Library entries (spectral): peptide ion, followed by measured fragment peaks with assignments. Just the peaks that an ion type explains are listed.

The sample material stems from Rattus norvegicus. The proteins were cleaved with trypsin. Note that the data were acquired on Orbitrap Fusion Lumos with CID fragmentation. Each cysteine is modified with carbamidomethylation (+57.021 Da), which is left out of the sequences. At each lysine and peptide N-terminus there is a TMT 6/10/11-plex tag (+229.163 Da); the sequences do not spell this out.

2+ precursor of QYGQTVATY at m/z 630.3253
'283.137','25' = y_2
'336.158','8' = y_3-H2O
'354.167','33' = y_3
'706.345','9' = b_4
'807.432','27' = b_5
'902.409','3' = y_8
'906.490','100' = b_6
'977.531','65' = b_7
'1078.577','7' = b_8
ID confidence: 99%